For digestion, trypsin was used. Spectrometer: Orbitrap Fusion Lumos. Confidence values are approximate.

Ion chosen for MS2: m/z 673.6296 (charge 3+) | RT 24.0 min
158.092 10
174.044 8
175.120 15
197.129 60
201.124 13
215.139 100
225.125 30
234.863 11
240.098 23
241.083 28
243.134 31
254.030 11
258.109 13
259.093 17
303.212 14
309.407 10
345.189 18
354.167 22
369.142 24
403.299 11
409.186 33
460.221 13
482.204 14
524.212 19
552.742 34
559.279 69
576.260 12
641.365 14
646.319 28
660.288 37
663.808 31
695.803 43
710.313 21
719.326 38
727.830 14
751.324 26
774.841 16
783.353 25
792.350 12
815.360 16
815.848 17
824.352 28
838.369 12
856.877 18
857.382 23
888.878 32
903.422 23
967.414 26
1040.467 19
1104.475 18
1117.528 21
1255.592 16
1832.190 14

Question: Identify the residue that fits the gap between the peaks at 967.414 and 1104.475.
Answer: The two peaks differ by 137.061; this matches histidine (H), residue mass 137.059.

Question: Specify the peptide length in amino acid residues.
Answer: Residue count: 17.

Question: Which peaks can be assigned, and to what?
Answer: 175.12 (y1), 409.19 (y3), 524.21 (y4), 710.31 (y6), 838.37 (y7), 967.41 (y8), 1104.48 (y9), 552.74 (y9^2), 660.29 (y11^2), 695.80 (y12^2), 824.35 (y14^2), 888.88 (y15^2), 243.13 (b2), 158.09 (y1-NH3), 345.19 (y3-CH4SO), 559.28 (y5-CH4SO), 646.32 (y6-CH4SO), 903.42 (y8-CH4SO), 663.81 (y12-CH4SO^2), 751.32 (y13-NH3^2), 815.36 (y14-H2O^2), 815.85 (y14-NH3^2), 856.88 (y15-CH4SO^2), 225.13 (b2-H2O), 354.17 (b3-H2O), 215.14 (a2), 240.10 (int. EQ-H2O), 241.08 (int. EE-H2O), 258.11 (int. EQ), 259.09 (int. EE), 857.38 (y15-CH4SO^2 iso1)

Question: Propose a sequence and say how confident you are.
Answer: ELEEQASQHEQSVN[Deamidated]SM[Oxidation]R
Certainty: 99%

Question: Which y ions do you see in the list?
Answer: y1, y3, y4, y6, y7, y8, y9, y11, y12, y14 and y15.

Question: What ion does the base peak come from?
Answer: The ion observed at m/z 215.139 is a2. It represents the first 2 residues (EL), charge 1+, minus CO.

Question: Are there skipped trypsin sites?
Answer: Zero missed sites.